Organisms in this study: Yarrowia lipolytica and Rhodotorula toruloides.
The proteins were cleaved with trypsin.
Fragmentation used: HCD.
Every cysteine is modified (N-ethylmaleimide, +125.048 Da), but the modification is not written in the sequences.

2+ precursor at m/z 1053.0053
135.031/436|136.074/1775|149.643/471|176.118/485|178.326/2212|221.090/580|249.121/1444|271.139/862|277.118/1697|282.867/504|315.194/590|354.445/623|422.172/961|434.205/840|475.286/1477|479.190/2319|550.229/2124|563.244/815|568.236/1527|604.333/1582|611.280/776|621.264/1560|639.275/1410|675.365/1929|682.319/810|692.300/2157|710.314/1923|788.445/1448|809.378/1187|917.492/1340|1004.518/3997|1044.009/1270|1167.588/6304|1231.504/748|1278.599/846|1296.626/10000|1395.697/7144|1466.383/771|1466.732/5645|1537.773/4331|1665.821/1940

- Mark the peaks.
  - y4, 475.286
- y5, 604.333
- y6, 675.365
- y7, 788.445
- y8, 917.492
- y9, 1004.518
- y10, 1167.588
- y11, 1296.626
- y12, 1395.697
- y13, 1466.732
- y14, 1537.773
- y16, 1665.821
- b2, 277.118
- b5, 568.236
- b6, 639.275
- b7, 710.314
- b8, 809.378
- b3-H2O, 422.172
- b4-H2O, 479.190
- b5-H2O, 550.229
- b6-H2O, 621.264
- b7-H2O, 692.300
- a2, 249.121
- a6, 611.280
- a7, 682.319
- precursor-H2O²⁺, 1044.009
- internal YG, 221.090
- internal GAAA, 271.139
- imm(Y), 136.074

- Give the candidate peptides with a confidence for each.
  EFYGAAAVEYSELAESQIK, 99%

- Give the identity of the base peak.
  m/z 1296.626 is assigned as y11, that is, the last 11 residues (EYSELAESQIK), charge 1+.

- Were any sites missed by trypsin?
  No.